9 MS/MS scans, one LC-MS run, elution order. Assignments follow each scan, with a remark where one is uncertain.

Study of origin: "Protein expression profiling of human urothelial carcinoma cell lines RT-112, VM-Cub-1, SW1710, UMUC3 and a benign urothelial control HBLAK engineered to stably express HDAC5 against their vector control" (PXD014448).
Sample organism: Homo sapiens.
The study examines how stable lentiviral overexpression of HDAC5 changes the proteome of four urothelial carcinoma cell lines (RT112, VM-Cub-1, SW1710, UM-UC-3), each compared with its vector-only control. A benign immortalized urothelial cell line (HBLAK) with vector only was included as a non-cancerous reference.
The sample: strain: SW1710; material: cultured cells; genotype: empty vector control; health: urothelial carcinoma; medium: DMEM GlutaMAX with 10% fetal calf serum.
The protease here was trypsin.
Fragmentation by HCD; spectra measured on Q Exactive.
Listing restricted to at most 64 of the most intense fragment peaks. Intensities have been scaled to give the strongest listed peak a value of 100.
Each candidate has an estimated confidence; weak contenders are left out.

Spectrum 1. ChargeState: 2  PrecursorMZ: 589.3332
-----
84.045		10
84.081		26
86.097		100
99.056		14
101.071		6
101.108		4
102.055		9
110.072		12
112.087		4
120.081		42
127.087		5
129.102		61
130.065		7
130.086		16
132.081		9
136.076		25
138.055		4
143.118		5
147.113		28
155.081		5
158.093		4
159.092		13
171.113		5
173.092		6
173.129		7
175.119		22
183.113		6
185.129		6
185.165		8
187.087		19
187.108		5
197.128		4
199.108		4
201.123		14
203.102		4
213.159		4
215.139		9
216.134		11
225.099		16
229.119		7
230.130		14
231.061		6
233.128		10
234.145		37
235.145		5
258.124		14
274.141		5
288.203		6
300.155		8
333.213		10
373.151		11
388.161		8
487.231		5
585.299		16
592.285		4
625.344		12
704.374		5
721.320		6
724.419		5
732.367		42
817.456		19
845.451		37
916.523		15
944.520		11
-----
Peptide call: [Carbamidomethyl]-REELFIVSK
Probability correct: 65%
Not ruled out: RE[Carbamidomethyl]ELFIVSK 5%
Measured neutral mass: 1176.652 Da
Fragment annotation (best match):
-----
84.045		10 "Imm-E-H2O"
84.081		26 "Imm-K-NH3"
86.097		100 "Imm-L/I"
99.056		14 "unknown"
101.071		6 "unknown"
101.108		4 "Imm-K"
102.055		9 "Imm-E"
110.072		12 "unknown"
112.087		4 "Imm-R-NH3"
120.081		42 "Imm-F"
127.087		5 "unknown"
129.102		61 "y1-H2O"
130.065		7 "unknown"
130.086		16 "y1-NH3"
132.081		9 "unknown"
136.076		25 "unknown"
138.055		4 "unknown"
143.118		5 "unknown"
147.113		28 "y1"
155.081		5 "unknown"
158.093		4 "unknown"
159.092		13 "unknown"
171.113		5 "unknown"
173.092		6 "unknown"
173.129		7 "unknown"
175.119		22 "unknown"
183.113		6 "unknown"
185.129		6 "unknown"
185.165		8 "internal IV-CO"
187.087		19 "unknown"
187.108		5 "internal VS"
197.128		4 "unknown"
199.108		4 "unknown"
201.123		14 "unknown"
203.102		4 "unknown"
213.159		4 "internal IV"
215.139		9 "y4-NH3++"
216.134		11 "y2-H2O"
225.099		16 "unknown"
229.119		7 "unknown"
230.130		14 "unknown"
231.061		6 "unknown"
233.128		10 "unknown"
234.145		37 "y2"
235.145		5 "unknown"
258.124		14 "unknown"
274.141		5 "unknown"
288.203		6 "unknown"
300.155		8 "unknown"
333.213		10 "y3"
373.151		11 "unknown"
388.161		8 "unknown"
487.231		5 "unknown"
585.299		16 "b4"
592.285		4 "unknown"
625.344		12 "unknown"
704.374		5 "a5"
721.320		6 "unknown"
724.419		5 "unknown"
732.367		42 "b5"
817.456		19 "a6"
845.451		37 "b6"
916.523		15 "a7"
944.520		11 "b7"
-----

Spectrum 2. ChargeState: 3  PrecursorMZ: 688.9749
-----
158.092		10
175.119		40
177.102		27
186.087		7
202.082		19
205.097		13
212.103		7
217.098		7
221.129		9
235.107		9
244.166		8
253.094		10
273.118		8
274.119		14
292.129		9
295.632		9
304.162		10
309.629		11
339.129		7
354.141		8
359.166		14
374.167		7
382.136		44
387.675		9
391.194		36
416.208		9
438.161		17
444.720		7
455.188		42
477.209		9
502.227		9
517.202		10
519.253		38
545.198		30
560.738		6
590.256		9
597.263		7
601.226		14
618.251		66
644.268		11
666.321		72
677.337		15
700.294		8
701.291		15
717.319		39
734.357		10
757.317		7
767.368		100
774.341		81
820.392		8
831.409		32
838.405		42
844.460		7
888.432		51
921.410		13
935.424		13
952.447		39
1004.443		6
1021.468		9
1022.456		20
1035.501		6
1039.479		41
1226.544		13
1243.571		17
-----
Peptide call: HGDGGRHGDGYRHPESSSR as its M+1 isotope
Probability correct: 55%
Measured neutral mass: 2063.903 Da (M+1 peak)
Fragment annotation:
-----
158.092		10 "y1-NH3"
175.119		40 "y1"
177.102		27 "unknown"
186.087		7 "unknown"
202.082		19 "unknown"
205.097		13 "unknown"
212.103		7 "unknown"
217.098		7 "unknown"
221.129		9 "unknown"
235.107		9 "unknown"
244.166		8 "unknown"
253.094		10 "unknown"
273.118		8 "unknown"
274.119		14 "unknown"
292.129		9 "unknown"
295.632		9 "unknown"
304.162		10 "unknown"
309.629		11 "unknown"
339.129		7 "unknown"
354.141		8 "unknown"
359.166		14 "b7++"
374.167		7 "unknown"
382.136		44 "unknown"
387.675		9 "b8++"
391.194		36 "unknown"
416.208		9 "unknown"
438.161		17 "unknown"
444.720		7 "unknown"
455.188		42 "unknown"
477.209		9 "unknown"
502.227		9 "unknown"
517.202		10 "unknown"
519.253		38 "unknown"
545.198		30 "unknown"
560.738		6 "unknown"
590.256		9 "unknown"
597.263		7 "unknown"
601.226		14 "unknown"
618.251		66 "unknown"
644.268		11 "unknown"
666.321		72 "unknown"
677.337		15 "unknown"
700.294		8 "b7-NH3"
701.291		15 "unknown"
717.319		39 "b7"
734.357		10 "unknown"
757.317		7 "b8-NH3"
767.368		100 "unknown"
774.341		81 "b8"
820.392		8 "unknown"
831.409		32 "unknown"
838.405		42 "unknown"
844.460		7 "unknown"
888.432		51 "unknown"
921.410		13 "unknown"
935.424		13 "y17++"
952.447		39 "unknown"
1004.443		6 "unknown"
1021.468		9 "unknown"
1022.456		20 "unknown"
1035.501		6 "unknown"
1039.479		41 "unknown"
1226.544		13 "unknown"
1243.571		17 "unknown"
-----

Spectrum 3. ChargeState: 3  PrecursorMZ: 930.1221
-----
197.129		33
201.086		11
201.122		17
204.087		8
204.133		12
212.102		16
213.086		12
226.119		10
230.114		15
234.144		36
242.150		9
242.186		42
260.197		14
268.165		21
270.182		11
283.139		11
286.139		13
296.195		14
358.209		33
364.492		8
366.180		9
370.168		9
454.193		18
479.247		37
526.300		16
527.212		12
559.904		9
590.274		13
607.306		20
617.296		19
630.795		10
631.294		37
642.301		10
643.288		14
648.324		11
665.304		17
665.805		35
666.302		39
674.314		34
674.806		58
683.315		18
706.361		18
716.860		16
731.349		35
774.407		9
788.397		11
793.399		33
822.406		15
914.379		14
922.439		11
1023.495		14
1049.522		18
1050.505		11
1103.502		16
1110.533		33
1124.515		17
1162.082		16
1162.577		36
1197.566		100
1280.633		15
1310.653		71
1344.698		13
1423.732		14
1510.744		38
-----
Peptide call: QTAEDKEEPLHSIISSTESVQGSTSK
Probability correct: 99%
Error: +1.2 ppm; Bonds covered: 13 of 25; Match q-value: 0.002; Measured neutral mass: 2787.344 Da; Peptide ends: one end was not made by the enzyme; Order not fixed by the main ion series: Q1-T2, A3-H11, G22-T24, S25-K26
Fragment annotation:
-----
197.129		33 "unknown"
201.086		11 "internal AE"
201.122		17 "internal SI"
204.087		8 "unknown"
204.133		12 "unknown"
212.102		16 "b2-H2O"
213.086		12 "b2-NH3"
226.119		10 "unknown"
230.114		15 "b2"
234.144		36 "y2"
242.150		9 "unknown"
242.186		42 "unknown"
260.197		14 "unknown"
268.165		21 "unknown"
270.182		11 "unknown"
283.139		11 "b3-H2O"
286.139		13 "unknown"
296.195		14 "unknown"
358.209		33 "unknown"
364.492		8 "unknown"
366.180		9 "unknown"
370.168		9 "unknown"
454.193		18 "unknown"
479.247		37 "y5"
526.300		16 "unknown"
527.212		12 "b5-H2O"
559.904		9 "unknown"
590.274		13 "y6-NH3"
607.306		20 "y6"
617.296		19 "unknown"
630.795		10 "b11-H2O++"
631.294		37 "b11-NH3++"
642.301		10 "unknown"
643.288		14 "unknown"
648.324		11 "unknown"
665.304		17 "unknown"
665.805		35 "unknown"
666.302		39 "unknown"
674.314		34 "b12-H2O++"
674.806		58 "b12-NH3++"
683.315		18 "b12++"
706.361		18 "y7"
716.860		16 "unknown"
731.349		35 "b13-NH3++"
774.407		9 "unknown"
788.397		11 "unknown"
793.399		33 "y8"
822.406		15 "unknown"
914.379		14 "b8-NH3"
922.439		11 "y9"
1023.495		14 "y10"
1049.522		18 "y20-H2O++"
1050.505		11 "unknown"
1103.502		16 "unknown"
1110.533		33 "y11"
1124.515		17 "b10-NH3"
1162.082		16 "unknown"
1162.577		36 "unknown"
1197.566		100 "y12"
1280.633		15 "unknown"
1310.653		71 "y13"
1344.698		13 "unknown"
1423.732		14 "y14"
1510.744		38 "y15"
-----

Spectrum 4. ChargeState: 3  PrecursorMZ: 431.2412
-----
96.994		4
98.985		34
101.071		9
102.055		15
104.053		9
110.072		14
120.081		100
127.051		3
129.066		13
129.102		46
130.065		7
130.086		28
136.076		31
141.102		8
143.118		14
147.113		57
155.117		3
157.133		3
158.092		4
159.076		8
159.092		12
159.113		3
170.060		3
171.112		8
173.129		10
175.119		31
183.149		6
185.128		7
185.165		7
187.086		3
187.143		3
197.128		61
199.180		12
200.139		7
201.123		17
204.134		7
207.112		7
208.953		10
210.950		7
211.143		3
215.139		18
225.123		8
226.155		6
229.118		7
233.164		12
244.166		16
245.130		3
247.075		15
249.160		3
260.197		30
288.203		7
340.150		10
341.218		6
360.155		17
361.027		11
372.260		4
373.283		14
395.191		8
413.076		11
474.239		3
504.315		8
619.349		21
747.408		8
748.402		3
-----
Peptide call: KKNSVDPDFLK as its M+1 isotope
Probability correct: 95%
Bonds covered: 5 of 10; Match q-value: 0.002; Measured neutral mass: 1290.702 Da (M+1 peak); Order not fixed by the main ion series: N3-D6, P7-D8
Fragment annotation:
-----
96.994		4 "unknown"
98.985		34 "unknown"
101.071		9 "unknown"
102.055		15 "unknown"
104.053		9 "unknown"
110.072		14 "unknown"
120.081		100 "Imm-F"
127.051		3 "unknown"
129.066		13 "unknown"
129.102		46 "b2++"
130.065		7 "unknown"
130.086		28 "y1-NH3"
136.076		31 "unknown"
141.102		8 "unknown"
143.118		14 "unknown"
147.113		57 "y1"
155.117		3 "unknown"
157.133		3 "unknown"
158.092		4 "unknown"
159.076		8 "unknown"
159.092		12 "unknown"
159.113		3 "unknown"
170.060		3 "unknown"
171.112		8 "unknown"
173.129		10 "unknown"
175.119		31 "unknown"
183.149		6 "unknown"
185.128		7 "unknown"
185.165		7 "unknown"
187.086		3 "unknown"
187.143		3 "unknown"
197.128		61 "unknown"
199.180		12 "unknown"
200.139		7 "unknown"
201.123		17 "unknown"
204.134		7 "y3++"
207.112		7 "unknown"
208.953		10 "unknown"
210.950		7 "unknown"
211.143		3 "unknown"
215.139		18 "unknown"
225.123		8 "unknown"
226.155		6 "unknown"
229.118		7 "unknown"
233.164		12 "unknown"
244.166		16 "unknown"
245.130		3 "unknown"
247.075		15 "unknown"
249.160		3 "unknown"
260.197		30 "y2"
288.203		7 "unknown"
340.150		10 "unknown"
341.218		6 "unknown"
360.155		17 "internal PDF"
361.027		11 "unknown"
372.260		4 "unknown"
373.283		14 "unknown"
395.191		8 "unknown"
413.076		11 "unknown"
474.239		3 "unknown"
504.315		8 "unknown"
619.349		21 "y5"
747.408		8 "unknown"
748.402		3 "unknown"
-----

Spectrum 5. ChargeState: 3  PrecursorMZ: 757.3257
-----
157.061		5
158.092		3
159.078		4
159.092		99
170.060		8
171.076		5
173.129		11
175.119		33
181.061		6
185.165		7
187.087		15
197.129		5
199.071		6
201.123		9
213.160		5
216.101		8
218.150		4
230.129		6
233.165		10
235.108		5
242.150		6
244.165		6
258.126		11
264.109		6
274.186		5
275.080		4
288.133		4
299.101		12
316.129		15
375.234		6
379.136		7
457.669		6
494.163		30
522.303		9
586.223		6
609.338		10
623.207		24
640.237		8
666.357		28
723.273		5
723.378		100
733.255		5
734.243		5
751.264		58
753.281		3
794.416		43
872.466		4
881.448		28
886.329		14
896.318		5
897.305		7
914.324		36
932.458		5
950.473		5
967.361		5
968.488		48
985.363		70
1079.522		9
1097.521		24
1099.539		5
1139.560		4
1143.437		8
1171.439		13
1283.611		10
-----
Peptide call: unidentified
Measured neutral mass: 2268.955 Da

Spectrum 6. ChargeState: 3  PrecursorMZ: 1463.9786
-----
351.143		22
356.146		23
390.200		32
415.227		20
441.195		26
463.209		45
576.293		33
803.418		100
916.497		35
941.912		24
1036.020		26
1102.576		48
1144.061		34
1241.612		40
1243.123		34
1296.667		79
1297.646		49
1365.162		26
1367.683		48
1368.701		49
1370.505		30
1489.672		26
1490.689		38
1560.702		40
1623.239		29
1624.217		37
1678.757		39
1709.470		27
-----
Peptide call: ADC[Carbamidomethyl]EGPEEQQGAEEEEDGAASQGGLYEAIAGHWIQVLQC[Carbamidomethyl]R as its M+2 isotope
Probability correct: 85%
Bonds covered: 10 of 39; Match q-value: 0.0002; Measured neutral mass: 4388.914 Da (M+2 peak); Order not fixed by the main ion series: A1-E15, E16-D17, G18-Q22, G23-I29, G31-H32, Q35-V36, Q38-R40
Fragment annotation:
-----
351.143		22 "unknown"
356.146		23 "internal PEE"
390.200		32 "unknown"
415.227		20 "unknown"
441.195		26 "unknown"
463.209		45 "y3"
576.293		33 "y4"
803.418		100 "y6"
916.497		35 "y7"
941.912		24 "unknown"
1036.020		26 "y18++"
1102.576		48 "y8"
1144.061		34 "unknown"
1241.612		40 "unknown"
1243.123		34 "y23++"
1296.667		79 "y10"
1297.646		49 "unknown"
1365.162		26 "y25++"
1367.683		48 "y11"
1368.701		49 "unknown"
1370.505		30 "unknown"
1489.672		26 "unknown"
1490.689		38 "unknown"
1560.702		40 "unknown"
1623.239		29 "unknown"
1624.217		37 "unknown"
1678.757		39 "unknown"
1709.470		27 "unknown"
-----

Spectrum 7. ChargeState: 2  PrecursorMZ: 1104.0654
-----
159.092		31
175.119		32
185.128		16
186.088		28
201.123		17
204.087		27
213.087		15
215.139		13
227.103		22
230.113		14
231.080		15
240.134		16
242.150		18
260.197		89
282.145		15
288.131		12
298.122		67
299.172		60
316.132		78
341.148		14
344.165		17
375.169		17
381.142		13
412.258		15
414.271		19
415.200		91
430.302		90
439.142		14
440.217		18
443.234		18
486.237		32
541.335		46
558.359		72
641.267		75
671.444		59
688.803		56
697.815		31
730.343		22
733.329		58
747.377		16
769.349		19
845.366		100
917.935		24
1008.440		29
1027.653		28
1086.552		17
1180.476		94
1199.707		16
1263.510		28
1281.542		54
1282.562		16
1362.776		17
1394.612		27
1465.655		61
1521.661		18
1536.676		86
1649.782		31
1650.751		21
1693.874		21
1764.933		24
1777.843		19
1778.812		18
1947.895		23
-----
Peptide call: M[Oxidation]T[Dehydrated]LVASEDYGDTLAAIQGLLK
Probability correct: 85%
Error: -1.3 ppm; Bonds covered: 15 of 20; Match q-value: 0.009; Measured neutral mass: 2206.116 Da; Order not fixed by the main ion series: M1-T2, S6-E7, G10-D11, G18-L19, L20-K21
Fragment annotation:
-----
159.092		31 "unknown"
175.119		32 "unknown"
185.128		16 "internal LA"
186.088		28 "internal QG"
201.123		17 "unknown"
204.087		27 "unknown"
213.087		15 "unknown"
215.139		13 "internal TL"
227.103		22 "unknown"
230.113		14 "unknown"
231.080		15 "b2"
240.134		16 "unknown"
242.150		18 "internal IQ"
260.197		89 "y2"
282.145		15 "unknown"
288.131		12 "unknown"
298.122		67 "unknown"
299.172		60 "internal IQG"
316.132		78 "unknown"
341.148		14 "unknown"
344.165		17 "b3"
375.169		17 "unknown"
381.142		13 "unknown"
412.258		15 "internal IQGL"
414.271		19 "unknown"
415.200		91 "unknown"
430.302		90 "y4"
439.142		14 "unknown"
440.217		18 "unknown"
443.234		18 "b4"
486.237		32 "unknown"
541.335		46 "y5-NH3"
558.359		72 "y5"
641.267		75 "unknown"
671.444		59 "y6"
688.803		56 "unknown"
697.815		31 "unknown"
730.343		22 "b7"
733.329		58 "unknown"
747.377		16 "unknown"
769.349		19 "unknown"
845.366		100 "b8"
917.935		24 "unknown"
1008.440		29 "b9"
1027.653		28 "y10"
1086.552		17 "unknown"
1180.476		94 "b11"
1199.707		16 "y12"
1263.510		28 "b12-H2O"
1281.542		54 "b12"
1282.562		16 "unknown"
1362.776		17 "y13"
1394.612		27 "b13"
1465.655		61 "b14"
1521.661		18 "unknown"
1536.676		86 "b15"
1649.782		31 "b16"
1650.751		21 "unknown"
1693.874		21 "y16"
1764.933		24 "y17"
1777.843		19 "b17"
1778.812		18 "unknown"
1947.895		23 "unknown"
-----

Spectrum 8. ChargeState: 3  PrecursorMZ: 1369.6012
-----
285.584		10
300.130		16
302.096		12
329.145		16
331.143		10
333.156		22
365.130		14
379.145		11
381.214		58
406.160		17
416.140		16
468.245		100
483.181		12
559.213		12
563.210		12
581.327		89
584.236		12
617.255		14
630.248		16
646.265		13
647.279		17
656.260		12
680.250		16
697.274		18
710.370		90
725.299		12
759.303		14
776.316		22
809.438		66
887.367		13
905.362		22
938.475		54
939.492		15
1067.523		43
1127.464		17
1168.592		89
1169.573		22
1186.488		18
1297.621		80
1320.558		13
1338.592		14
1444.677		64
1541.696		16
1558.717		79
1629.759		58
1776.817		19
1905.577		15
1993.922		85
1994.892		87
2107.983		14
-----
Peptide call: AENGQFEEFGQTFGENDVIGC[Carbamidomethyl]FANFETEEVELSFSK as its M+1 isotope
Probability correct: 60%
Not ruled out: AENGQFEEFGQTFGEN[Deamidated]DVIGC[Carbamidomethyl]FANFETEEVELSFSK 25%
Measured neutral mass: 4105.782 Da (M+1 peak)
Fragment annotation (best match):
-----
285.584		10 "unknown"
300.130		16 "internal NGQ"
302.096		12 "unknown"
329.145		16 "internal NDV"
331.143		10 "internal IGC[Carbamidomethyl]"
333.156		22 "internal GQF"
365.130		14 "internal GC[Carbamidomethyl]F"
379.145		11 "internal C[Carbamidomethyl]FA"
381.214		58 "y3"
406.160		17 "internal FEE"
416.140		16 "internal GEND"
468.245		100 "y4"
483.181		12 "b5-NH3"
559.213		12 "unknown"
563.210		12 "unknown"
581.327		89 "y5"
584.236		12 "unknown"
617.255		14 "unknown"
630.248		16 "b6-NH3"
646.265		13 "unknown"
647.279		17 "b6"
656.260		12 "unknown"
680.250		16 "unknown"
697.274		18 "unknown"
710.370		90 "y6"
725.299		12 "unknown"
759.303		14 "b7-NH3"
776.316		22 "b7"
809.438		66 "y7"
887.367		13 "b8-H2O"
905.362		22 "b8"
938.475		54 "y8"
939.492		15 "unknown"
1067.523		43 "y9"
1127.464		17 "unknown"
1168.592		89 "y10"
1169.573		22 "unknown"
1186.488		18 "unknown"
1297.621		80 "y11"
1320.558		13 "b12-H2O"
1338.592		14 "unknown"
1444.677		64 "y12"
1541.696		16 "y13-NH3"
1558.717		79 "y13"
1629.759		58 "y14"
1776.817		19 "y15"
1905.577		15 "unknown"
1993.922		85 "y17"
1994.892		87 "unknown"
2107.983		14 "unknown"
-----

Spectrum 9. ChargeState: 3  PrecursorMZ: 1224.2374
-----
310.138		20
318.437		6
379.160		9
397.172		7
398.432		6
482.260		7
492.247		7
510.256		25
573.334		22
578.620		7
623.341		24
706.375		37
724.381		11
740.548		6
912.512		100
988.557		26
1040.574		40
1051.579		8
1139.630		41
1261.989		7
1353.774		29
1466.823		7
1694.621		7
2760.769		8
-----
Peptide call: NTDDDDDDC[Carbamidomethyl]GTIDELPPDSLITLVQPELPTLSR as its M+1 isotope
Probability correct: 55%
Measured neutral mass: 3669.690 Da (M+1 peak)
Fragment annotation:
-----
310.138		20 "internal PPD"
318.437		6 "unknown"
379.160		9 "unknown"
397.172		7 "internal PPDS"
398.432		6 "unknown"
482.260		7 "unknown"
492.247		7 "unknown"
510.256		25 "internal PPDSL"
573.334		22 "y5"
578.620		7 "unknown"
623.341		24 "internal PPDSLI"
706.375		37 "unknown"
724.381		11 "unknown"
740.548		6 "unknown"
912.512		100 "y8"
988.557		26 "y18++"
1040.574		40 "y9"
1051.579		8 "unknown"
1139.630		41 "y10"
1261.989		7 "unknown"
1353.774		29 "y12"
1466.823		7 "unknown"
1694.621		7 "b15"
2760.769		8 "unknown"
-----